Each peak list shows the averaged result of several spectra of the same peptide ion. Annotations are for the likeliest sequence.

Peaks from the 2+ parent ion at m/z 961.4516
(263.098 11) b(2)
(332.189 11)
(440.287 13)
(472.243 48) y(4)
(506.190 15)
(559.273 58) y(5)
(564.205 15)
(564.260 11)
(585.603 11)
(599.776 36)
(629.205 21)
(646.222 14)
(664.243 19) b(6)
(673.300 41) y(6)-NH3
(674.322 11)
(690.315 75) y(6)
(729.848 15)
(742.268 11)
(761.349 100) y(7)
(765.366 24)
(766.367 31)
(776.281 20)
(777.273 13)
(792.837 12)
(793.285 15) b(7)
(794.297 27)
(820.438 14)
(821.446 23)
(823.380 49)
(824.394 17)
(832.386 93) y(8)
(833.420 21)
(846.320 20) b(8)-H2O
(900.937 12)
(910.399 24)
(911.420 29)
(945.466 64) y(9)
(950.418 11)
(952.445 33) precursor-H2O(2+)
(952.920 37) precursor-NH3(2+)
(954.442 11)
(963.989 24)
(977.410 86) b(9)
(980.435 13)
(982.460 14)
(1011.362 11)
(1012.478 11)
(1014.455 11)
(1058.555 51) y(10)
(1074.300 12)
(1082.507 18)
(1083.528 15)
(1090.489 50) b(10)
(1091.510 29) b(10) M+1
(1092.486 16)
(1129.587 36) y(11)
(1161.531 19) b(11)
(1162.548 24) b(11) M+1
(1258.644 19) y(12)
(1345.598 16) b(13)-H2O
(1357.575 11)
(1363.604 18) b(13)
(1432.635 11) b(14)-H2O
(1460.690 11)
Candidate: FDN[Deamidated]ANTEALLAAMSPAER - leaning; alternatively FDNAN[Deamidated]TEALLAAMSPAER - doubtful
The peaks do not settle the modification site.

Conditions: Sampled organism(s): Zea mays. The data were collected using CID fragmentation.